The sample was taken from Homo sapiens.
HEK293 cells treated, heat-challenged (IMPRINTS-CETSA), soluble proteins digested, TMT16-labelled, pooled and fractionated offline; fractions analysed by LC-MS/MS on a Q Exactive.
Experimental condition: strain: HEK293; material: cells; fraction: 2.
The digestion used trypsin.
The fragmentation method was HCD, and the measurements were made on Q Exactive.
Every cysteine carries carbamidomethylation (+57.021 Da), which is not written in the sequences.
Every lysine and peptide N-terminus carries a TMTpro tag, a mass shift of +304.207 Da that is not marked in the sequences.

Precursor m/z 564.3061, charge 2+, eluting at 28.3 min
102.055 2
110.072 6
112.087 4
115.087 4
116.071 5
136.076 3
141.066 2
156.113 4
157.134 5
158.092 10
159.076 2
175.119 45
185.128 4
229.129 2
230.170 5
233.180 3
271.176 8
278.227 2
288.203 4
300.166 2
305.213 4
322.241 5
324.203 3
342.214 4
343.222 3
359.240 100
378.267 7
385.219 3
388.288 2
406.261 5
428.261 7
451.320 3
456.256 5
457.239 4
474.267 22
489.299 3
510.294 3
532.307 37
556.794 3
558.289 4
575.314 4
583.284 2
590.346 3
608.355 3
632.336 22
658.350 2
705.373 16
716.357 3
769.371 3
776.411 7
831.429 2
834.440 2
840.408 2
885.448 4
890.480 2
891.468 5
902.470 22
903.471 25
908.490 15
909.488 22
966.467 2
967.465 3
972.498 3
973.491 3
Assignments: {"175.119": "y1 +R", "288.203": "y2 +L", "359.240": "y3 +A", "474.267": "y4 +N(+0.98)", "575.314": "y5 +T", "406.261": "b1 +T", "769.371": "b4 +M(+15.99)TN(+0.98)", "840.408": "b5 +A", "158.092": "y1-NH3", "271.176": "y2-NH3", "342.214": "y3-NH3", "456.256": "y4-H2O", "457.239": "y4-NH3", "558.289": "y5-NH3", "658.350": "y6-CH4SO", "489.299": "b2-CH4SO", "590.346": "b3-CH4SO", "705.373": "b4-CH4SO", "776.411": "b5-CH4SO", "378.267": "a1", "532.307": "precursor-CH4SO++", "157.134": "int. AL-CO", "185.128": "int. AL", "112.087": "Imm-R-NH3", "305.213": "intact tag"}
Putative peptide: TM(+15.99)TN(+0.98)ALR (confident)
Modifications: oxidation on M2 and deamidation on N4 | Precursor mass error: -0.0 ppm | Explained intensity: 60% | Bond coverage: 6 of 6 | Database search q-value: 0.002 | Source protein: 26S proteasome non-ATPase regulatory subunit 3 (PSMD3, O43242) | Residues: 308-314 | Taxon: Homo sapiens | Observed mass: 1126.598 Da | Residues whose order the peaks leave open: none